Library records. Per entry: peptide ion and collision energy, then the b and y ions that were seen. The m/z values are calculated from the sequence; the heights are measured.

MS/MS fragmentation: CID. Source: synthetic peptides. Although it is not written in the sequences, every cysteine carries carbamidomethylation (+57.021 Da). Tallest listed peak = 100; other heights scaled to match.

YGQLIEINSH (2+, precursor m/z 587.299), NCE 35
221.09 5 b2
243.11 7 y2
349.15 44 b3
356.68 2 y6++
357.15 24 y3
462.23 41 b4
470.24 36 y4
477.26 14 y8++
505.77 1 y9++
575.32 51 b5
599.28 100 y5
704.36 16 b6
712.36 100 y6
817.45 11 b7
825.45 54 y7
931.49 3 b8
953.51 2 y8
1010.53 5 y9
1018.52 3 b9

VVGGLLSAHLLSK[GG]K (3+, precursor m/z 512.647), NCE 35
199.14 5 b2
499.29 1 y8++
539.36 3 b6
555.84 5 y9++
612.38 1 y10++
640.89 1 y11++
669.40 100 y12++
718.93 5 y13++

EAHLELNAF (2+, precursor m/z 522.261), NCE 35
166.09 46 y1
201.09 3 b2
226.12 3 b4++
237.12 26 y2
338.15 3 b3
347.18 2 b6++
351.17 8 y3
404.20 8 b7++
422.22 12 y7++
439.72 100 b8++
451.23 6 b4
457.74 6 y8++
464.25 13 y4
580.27 12 b5
593.29 10 y5
693.36 14 b6
706.38 2 y6
807.40 46 b7
843.44 2 y7
878.44 87 b8
914.47 1 y8

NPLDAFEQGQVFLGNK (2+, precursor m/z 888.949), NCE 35
261.16 2 y2
318.18 35 y3
325.19 8 b3
431.26 38 y4
440.21 19 b4
495.77 3 y9++
511.25 26 b5
560.29 3 y10++
578.33 91 y5
658.32 28 b6
669.35 2 y12++
677.40 45 y6
726.86 1 y13++
783.40 13 y14++
787.36 40 b7
805.46 20 y7
831.93 51 y15++
862.48 100 y8
915.42 35 b8
972.44 15 b9
990.54 65 y9
1100.50 29 b10
1119.58 83 y10
1199.57 63 b11
1266.65 64 y11
1337.68 38 y12
1346.64 32 b12
1452.71 51 y13
1459.72 52 b13
1516.74 7 b14
1565.80 3 y14
1630.79 7 b15

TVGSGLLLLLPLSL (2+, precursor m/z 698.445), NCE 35
219.13 3 y2
429.27 73 y4
515.28 2 b6
542.35 100 y5
628.37 7 b7
655.44 17 y6
741.45 11 b8
768.52 13 y7
854.53 71 b9
881.61 5 y8
967.62 65 b10
1064.67 1 b11
1177.76 11 b12
1264.79 2 b13

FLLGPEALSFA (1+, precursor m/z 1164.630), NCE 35
374.24 2 b3
508.28 2 y5
637.32 3 y6
657.36 11 b6
728.40 62 b7
734.37 12 y7
791.39 28 y8
841.48 86 b8
904.48 24 y9
928.51 37 b9
1075.58 100 b10

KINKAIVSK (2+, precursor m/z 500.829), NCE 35
147.11 9 y1
223.65 2 y4++
234.14 48 y2
242.19 11 b2
242.67 6 b4++
259.17 2 y5++
333.21 27 y3
356.23 9 b3
380.24 6 y7++
384.26 9 b7++
427.78 20 b8++
436.78 65 y8++
446.30 20 y4
484.32 33 b4
517.33 27 y5
555.36 7 b5
645.43 19 y6
668.45 28 b6
759.47 100 y7
767.51 77 b7
854.55 48 b8
872.56 96 y8

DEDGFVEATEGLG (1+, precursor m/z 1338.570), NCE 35
663.26 1 b6
676.31 3 y7
775.38 2 y8
792.30 4 b7
863.34 9 b8
964.39 9 b9
1093.43 17 b10
1094.50 2 y11
1150.45 17 b11
1263.54 100 b12

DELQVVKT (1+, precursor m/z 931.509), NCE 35
347.23 4 y3
358.16 25 b3
446.30 7 y4
486.22 34 b4
574.36 5 y5
585.29 100 b5
684.36 54 b6
687.44 22 y6
812.45 3 b7
816.48 22 y7